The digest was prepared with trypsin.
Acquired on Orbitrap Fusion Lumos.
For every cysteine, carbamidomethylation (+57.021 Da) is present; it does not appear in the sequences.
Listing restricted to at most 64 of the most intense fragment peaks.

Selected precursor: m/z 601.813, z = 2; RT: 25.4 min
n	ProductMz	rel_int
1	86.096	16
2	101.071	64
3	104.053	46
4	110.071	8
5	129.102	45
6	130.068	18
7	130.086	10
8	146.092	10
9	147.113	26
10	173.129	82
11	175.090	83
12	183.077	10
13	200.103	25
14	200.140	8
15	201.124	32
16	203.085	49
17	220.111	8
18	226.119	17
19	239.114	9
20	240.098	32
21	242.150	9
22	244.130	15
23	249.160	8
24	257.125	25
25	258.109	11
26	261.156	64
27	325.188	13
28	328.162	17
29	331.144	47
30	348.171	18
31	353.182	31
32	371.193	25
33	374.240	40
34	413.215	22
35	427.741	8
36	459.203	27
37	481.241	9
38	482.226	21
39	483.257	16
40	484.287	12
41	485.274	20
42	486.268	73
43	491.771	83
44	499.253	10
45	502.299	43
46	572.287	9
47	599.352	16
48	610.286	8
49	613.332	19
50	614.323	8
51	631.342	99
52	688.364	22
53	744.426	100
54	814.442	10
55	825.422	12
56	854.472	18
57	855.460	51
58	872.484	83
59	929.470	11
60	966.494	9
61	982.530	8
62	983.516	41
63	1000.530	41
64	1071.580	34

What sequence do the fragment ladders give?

Converting the precursor at m/z 601.813 (2+) to neutral mass gives 1201.611 Da.

y-ion ladder, read starting at the C-terminus, from H2O plus a proton (19.018):
y1 147.113: +128.095 = K
y2 261.156: +114.043 = N
y3 374.240: +113.084 = L/I
y4 502.299: +128.059 = Q
y5 631.342: +129.043 = E
y6 744.426: +113.084 = L/I
y7 872.484: +128.058 = Q
y9 1071.580: +199.096 = a gap (could be A + Q, in either order)
From the end of the y ladder to the whole peptide (MH+): 131.04 = M

The b-ion series, read from the N-terminus, with a start of 1.007 (one proton):
b2 203.085: +202.078 = a gap (could be A + M, or D + S, or T + T, in either order)
b3 331.144: +128.059 = Q
b4 459.203: +128.059 = Q
b5 572.287: +113.084 = L/I

Between the cleavages of b 203.085 and y 1071.580, by the precursor mass: 71.04 = A

MAQQIEQLNK, calculated mass 1201.613 Da, is the peptide that was matched. Caveat: nothing in these steps tells L from I.

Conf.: secure, 99%
Assignments:
L/I immonium 86.096
Q immonium 101.071
M immonium 104.053
y1-H2O+ 129.102
y1-NH3+ 130.086
y1+ 147.113
a2+ 175.090
internal AQ 200.103
b2+ 203.085
internal EQ-H2O 240.098
internal QI 242.150
y2-NH3+ 244.130
internal QQ 257.125
internal EQ 258.109
y2+ 261.156
internal AQQ 328.162
b3+ 331.144
internal QIE-H2O 353.182
internal QIE 371.193
y3+ 374.240
y7-H2O++ 427.741
b4+ 459.203
y4-H2O+ 484.287
y4-NH3+ 485.274
y8-H2O++ 491.771
internal QQIE 499.253
y4+ 502.299
b5+ 572.287
y5-H2O+ 613.332
y5+ 631.342
y6+ 744.426
y7-H2O+ 854.472
y7-NH3+ 855.460
y7+ 872.484
y8-H2O+ 982.530
y8-NH3+ 983.516
y9+ 1071.580